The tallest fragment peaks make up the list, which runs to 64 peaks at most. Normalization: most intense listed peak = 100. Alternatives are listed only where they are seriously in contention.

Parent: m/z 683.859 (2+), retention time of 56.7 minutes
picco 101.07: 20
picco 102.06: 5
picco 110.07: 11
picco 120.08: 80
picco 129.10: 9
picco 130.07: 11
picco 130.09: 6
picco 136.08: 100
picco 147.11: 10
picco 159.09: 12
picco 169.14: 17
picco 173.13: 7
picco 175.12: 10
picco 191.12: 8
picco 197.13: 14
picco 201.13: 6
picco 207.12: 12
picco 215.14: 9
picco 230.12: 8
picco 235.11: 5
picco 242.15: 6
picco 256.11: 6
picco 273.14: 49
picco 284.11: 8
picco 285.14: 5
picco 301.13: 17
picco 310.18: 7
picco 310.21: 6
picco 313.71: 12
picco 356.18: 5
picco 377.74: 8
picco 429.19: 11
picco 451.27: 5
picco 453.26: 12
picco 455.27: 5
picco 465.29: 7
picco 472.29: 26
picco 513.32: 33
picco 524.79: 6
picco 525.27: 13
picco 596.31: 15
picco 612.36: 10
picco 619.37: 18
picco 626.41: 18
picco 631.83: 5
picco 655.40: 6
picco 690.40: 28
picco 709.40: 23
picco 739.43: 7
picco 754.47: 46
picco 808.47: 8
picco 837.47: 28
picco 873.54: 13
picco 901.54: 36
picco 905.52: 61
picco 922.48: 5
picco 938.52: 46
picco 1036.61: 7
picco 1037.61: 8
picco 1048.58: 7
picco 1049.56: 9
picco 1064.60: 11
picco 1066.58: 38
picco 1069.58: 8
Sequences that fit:
1) NWQTFAFPTVR (high, 99%)
Modifications: none; Chemical formula: C65H91N17O16; Bond coverage: 7 of 10; Precursor neutral mass: 1365.703 Da
Identified fragments:
| m/z | ion |
|---|---|
| 175.12 | y1 |
| 472.29 | y4 |
| 619.37 | y5 |
| 310.18 | y5++ |
| 690.40 | y6 |
| 837.47 | y7 |
| 938.52 | y8 |
| 1066.58 | y9 |
| 301.13 | b2 |
| 429.19 | b3 |
| 455.27 | y4-NH3 |
| 1048.58 | y9-H2O |
| 1049.56 | y9-NH3 |
| 524.79 | y9-H2O++ |
| 284.11 | b2-NH3 |
| 273.14 | a2 |
| 101.07 | imm Q |
| 120.08 | imm F |
| 159.09 | imm W |

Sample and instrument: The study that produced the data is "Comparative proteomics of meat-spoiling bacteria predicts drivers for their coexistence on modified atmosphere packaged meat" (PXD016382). Sample conditions: material: bacterial cells; medium: meat simulation medium; time: exponential growth phase. The proteins underwent trypsin digestion. The instrument was Q Exactive HF-X, and the fragmentation method was HCD.